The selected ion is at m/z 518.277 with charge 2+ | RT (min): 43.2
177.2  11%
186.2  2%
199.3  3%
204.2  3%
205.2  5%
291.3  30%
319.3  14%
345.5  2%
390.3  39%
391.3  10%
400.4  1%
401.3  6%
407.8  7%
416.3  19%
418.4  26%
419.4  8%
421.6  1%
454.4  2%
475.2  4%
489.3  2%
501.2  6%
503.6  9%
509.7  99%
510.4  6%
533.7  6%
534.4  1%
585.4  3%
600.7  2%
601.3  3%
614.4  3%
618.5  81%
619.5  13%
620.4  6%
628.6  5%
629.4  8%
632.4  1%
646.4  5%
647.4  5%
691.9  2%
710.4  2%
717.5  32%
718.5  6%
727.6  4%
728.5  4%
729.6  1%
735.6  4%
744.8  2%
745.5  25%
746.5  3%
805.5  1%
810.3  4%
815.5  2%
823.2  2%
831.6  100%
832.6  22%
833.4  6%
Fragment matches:
204.2  y2
390.3  y4
503.6  y5
618.5  y6
717.5  y7
831.6  y8
416.3  y8++
205.2  b2
319.3  b3
418.4  b4
646.4  b6
745.5  b7
832.6  b8
401.3  b4-NH3
628.6  b6-H2O
629.4  b6-NH3
727.6  b7-H2O
177.2  a2
291.3  y3 or a3
509.7  precursor-H2O++
391.3  y4 13C
419.4  b4 13C
619.5  y6 13C
718.5  y7 13C
746.5  b7 13C
833.4  b8 13C
Assignment: GFNVDLVSGK (almost certain)
Chemical formula: C46H74N12O15 | Monoisotopic mass: 1034.5397 Da | Matched intensity: 87% | Bond coverage: 7 of 9 | Measured neutral mass: 1034.539 Da | Order not fixed by the main ion series: G1-F2, G9-K10

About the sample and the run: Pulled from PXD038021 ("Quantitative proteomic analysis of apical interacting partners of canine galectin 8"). Sample: Canis lupus familiaris. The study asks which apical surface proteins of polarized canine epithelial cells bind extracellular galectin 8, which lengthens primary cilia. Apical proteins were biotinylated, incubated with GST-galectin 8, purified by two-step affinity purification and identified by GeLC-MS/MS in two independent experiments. Sample details: treatment: GST-galectin 8 pull-down; extract: apical biotinylation and two-step affinity purification. enzyme=trypsin. Peptides were fragmented with CID and the spectra were recorded on LTQ Orbitrap Elite. Low-resolution MS/MS; allow 0.5 m/z on fragment masses.